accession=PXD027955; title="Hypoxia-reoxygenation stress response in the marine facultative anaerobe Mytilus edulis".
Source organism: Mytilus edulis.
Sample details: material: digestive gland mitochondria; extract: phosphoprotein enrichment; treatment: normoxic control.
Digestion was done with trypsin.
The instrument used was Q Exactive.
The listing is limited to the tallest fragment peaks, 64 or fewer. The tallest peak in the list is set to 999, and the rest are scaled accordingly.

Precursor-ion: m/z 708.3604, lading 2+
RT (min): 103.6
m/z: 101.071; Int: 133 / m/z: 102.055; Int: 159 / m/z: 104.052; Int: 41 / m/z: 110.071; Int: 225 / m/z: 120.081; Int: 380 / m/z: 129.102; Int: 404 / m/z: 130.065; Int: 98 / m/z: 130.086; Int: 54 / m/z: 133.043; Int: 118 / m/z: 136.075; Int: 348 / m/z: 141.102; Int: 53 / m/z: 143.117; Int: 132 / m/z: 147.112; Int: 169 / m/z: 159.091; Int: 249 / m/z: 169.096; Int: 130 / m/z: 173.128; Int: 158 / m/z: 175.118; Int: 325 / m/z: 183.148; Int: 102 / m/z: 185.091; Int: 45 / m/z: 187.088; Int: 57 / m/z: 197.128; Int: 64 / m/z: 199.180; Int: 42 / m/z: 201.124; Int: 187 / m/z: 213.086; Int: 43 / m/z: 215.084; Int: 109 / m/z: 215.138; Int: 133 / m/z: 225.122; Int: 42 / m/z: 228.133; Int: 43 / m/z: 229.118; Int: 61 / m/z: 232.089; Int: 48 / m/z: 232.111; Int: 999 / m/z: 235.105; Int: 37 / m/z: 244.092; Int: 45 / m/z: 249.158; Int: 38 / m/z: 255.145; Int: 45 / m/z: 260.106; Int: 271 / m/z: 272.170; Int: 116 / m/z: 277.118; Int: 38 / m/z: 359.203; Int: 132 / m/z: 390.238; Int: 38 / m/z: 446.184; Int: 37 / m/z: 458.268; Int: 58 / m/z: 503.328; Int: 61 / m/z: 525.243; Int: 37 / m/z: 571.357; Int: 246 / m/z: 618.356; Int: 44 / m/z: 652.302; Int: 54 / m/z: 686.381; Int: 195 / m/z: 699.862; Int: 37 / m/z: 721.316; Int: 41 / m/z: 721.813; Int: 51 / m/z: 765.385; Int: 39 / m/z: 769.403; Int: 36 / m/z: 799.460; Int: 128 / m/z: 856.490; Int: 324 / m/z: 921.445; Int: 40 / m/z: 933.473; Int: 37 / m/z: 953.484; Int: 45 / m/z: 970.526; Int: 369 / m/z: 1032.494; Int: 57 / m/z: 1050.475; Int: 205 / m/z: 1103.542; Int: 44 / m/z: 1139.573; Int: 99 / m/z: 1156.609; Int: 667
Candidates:
  C(cam)VWNGIDLVSPR - firm, 99%
Mods: carbamidomethylation on C1 | Precursor error: +2.5 ppm | Cleavages seen: 10 of 11 | Protein: SRCR domain-containing protein (MEDL_37353, A0A8S3SWP0) | Residues: 470-481 | Taxon: Mytilus edulis | Observed mass: 1414.706 Da | Order not shown by the fragments: C1-V2
Fragment assignments:
y1: 175.12
y2: 272.17
y3: 359.20
y4: 458.27
y5: 571.36
y6: 686.38
y7: 799.46
y8: 856.49
y9: 970.53
y10: 1156.61
b2: 260.11
b3: 446.18
y2-NH3: 255.15
y10-NH3: 1139.57
a1: 133.04
a2: 232.11
int. SP: 185.09
int. ID-CO: 201.12
int. ID: 229.12
W immonium: 159.09